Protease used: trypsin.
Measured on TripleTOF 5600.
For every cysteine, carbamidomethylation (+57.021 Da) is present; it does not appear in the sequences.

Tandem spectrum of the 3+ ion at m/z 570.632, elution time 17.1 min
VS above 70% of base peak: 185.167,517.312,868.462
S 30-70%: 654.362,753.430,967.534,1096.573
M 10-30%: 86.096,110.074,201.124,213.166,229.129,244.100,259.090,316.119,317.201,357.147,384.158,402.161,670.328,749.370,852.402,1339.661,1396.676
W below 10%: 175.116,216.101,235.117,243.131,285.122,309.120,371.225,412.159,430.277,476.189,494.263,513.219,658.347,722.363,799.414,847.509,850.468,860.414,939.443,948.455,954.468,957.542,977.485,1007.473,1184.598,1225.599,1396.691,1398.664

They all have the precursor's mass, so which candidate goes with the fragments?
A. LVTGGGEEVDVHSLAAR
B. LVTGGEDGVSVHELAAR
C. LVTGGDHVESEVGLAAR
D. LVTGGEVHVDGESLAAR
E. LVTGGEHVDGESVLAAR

Candidate A. Matched b and y ion counts: 14 for A, 7 for B, 7 for C, 8 for D and 7 for E.

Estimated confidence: 99%
Fragment ions: 86.096 Imm-L/I | 110.074 Imm-H | 175.116 y1 | 185.167 a2 | 201.124 internal VT | 229.129 y2-NH3 | 259.090 internal EE | 371.225 b4 | 430.277 y4 | 517.312 y5 | 654.362 y6 | 670.328 y13²⁺ | 749.370 y15²⁺ | 753.430 y7 | 850.468 y8-H2O | 868.462 y8 | 939.443 b10-H2O | 967.534 y9 | 1096.573 y10 | 1225.599 y11 | 1339.661 y13 | 1396.676 y14